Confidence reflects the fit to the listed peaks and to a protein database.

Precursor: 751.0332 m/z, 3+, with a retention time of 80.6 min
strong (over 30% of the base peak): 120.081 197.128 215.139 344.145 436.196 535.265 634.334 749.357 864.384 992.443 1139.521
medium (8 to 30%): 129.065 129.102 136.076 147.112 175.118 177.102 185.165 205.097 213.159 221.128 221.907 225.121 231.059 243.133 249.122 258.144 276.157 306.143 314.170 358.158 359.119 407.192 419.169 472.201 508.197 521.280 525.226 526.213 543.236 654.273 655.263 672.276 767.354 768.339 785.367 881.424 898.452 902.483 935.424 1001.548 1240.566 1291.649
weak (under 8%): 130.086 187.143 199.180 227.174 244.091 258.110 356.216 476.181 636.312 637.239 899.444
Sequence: ELANDELILTFGADDVVC[Carbamidomethyl]TR - high
Modified residues: carbamidomethylation on C18
Elemental formula: C96H155N25O35S
Intensity explained: 75%
Bond coverage: 16 of 19
From protein: Cellular retinoic acid-binding protein 1 (Crabp1, P62965)
Location: 113-132
Measured neutral mass: 2250.078 Da
What each peak is:
ion	m/z
imm F	120.081
internal-GA	129.065
y1	175.118
internal-FG-CO	177.102
internal-LI-CO	199.180
internal-FG	205.097
a2	215.139
internal-TF-CO	221.128
b2-H2O	225.121
internal-LI	227.174
internal-DD	231.059
b2	243.133
internal-GAD	244.091
internal-TF	249.122
internal-TFG	306.143
b3	314.170
internal-ELI	356.216
internal-DEL	358.158
internal-NDE	359.119
y3-NH3	419.169
y3	436.196
internal-NDEL	472.201
b5-H2O	525.226
b5-NH3	526.213
y4	535.265
b5	543.236
y5	634.334
b6-H2O	654.273
b6-NH3	655.263
b6	672.276
y6	749.357
b7-H2O	767.354
b7-NH3	768.339
b7	785.367
y7	864.384
b8-NH3	881.424
b8	898.452
y8	935.424
y9	992.443
y10	1139.521
y11	1240.566

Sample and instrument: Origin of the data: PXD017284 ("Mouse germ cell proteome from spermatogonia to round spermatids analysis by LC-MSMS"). This sample is of Mus musculus origin. The protein sample was treated with trypsin for digestion. The spectra come from Q Exactive HF, and fragmentation was by HCD.